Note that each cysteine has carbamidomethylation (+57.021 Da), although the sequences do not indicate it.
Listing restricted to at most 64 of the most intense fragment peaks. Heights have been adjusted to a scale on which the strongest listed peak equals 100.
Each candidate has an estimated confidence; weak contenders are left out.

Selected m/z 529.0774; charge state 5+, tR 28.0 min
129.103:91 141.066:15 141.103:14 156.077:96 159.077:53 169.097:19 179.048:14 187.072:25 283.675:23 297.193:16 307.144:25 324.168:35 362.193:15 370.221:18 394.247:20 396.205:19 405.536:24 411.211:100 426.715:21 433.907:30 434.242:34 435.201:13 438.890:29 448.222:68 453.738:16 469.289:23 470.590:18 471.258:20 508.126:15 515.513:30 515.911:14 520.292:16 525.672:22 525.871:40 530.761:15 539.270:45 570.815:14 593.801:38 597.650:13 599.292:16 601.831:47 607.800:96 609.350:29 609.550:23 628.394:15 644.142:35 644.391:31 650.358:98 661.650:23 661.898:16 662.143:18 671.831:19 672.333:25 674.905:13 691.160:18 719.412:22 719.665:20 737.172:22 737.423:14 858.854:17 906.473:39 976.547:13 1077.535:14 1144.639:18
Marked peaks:
y1 +H	156.077
y3 +PA	324.168
y8	906.473
y8(2+)	453.738
y11(2+) +PAK	601.831
y12(2+) +P	650.358
y12(3+)	433.907
b6(2+)	362.193
b7(2+) +E	426.715
b9 +PQ	1077.535
b9(2+)	539.270
b10(2+) +H	607.800
b10(3+)	405.536
b11(2+) +Q	671.831
b11(3+)	448.222
y4-H2O	435.201
y7-H2O(2+)	396.205
b9-NH3(2+)	530.761
b10-NH3(2+)	599.292
p-NH3(5+)	525.672
int(PA-CO)	141.103
int(PA)	169.097
int(PAK)	297.193
int(PPAK)	394.247
y12(3+) 13C	434.242
p-NH3(5+) 13C	525.871
b11(2+) 13C	672.333
Best match: DRKPPEEPQHQPPAKPEKVEPAH, 0.90
Chemical formula: C116H181N35O36; Calculated monoisotopic mass: 2640.3408 Da; Mass error: +3.7 ppm; Intensity explained: 49%; Bond coverage: 9 of 22; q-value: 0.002; Species: Trichoplusia ni; Specificity: one end was not made by the enzyme; Residues the ladder does not order: D1-E6, P8-Q9, P13-K15, P16-E20, P21-A22

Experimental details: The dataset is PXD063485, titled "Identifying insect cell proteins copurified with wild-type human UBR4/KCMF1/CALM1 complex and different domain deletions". Taxon: Trichoplusia ni. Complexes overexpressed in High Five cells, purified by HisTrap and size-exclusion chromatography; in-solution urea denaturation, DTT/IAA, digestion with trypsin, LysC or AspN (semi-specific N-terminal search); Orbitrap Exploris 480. Conditions of this sample: strain: High Five cells; material: purified recombinant human UBR4/KCMF1/CALM1 complex with copurified insect proteins; extract: HisTrap affinity and size-exclusion purification. Digestion: Asp-N. Spectra were acquired by HCD fragmentation; the instrument was Orbitrap Exploris 480.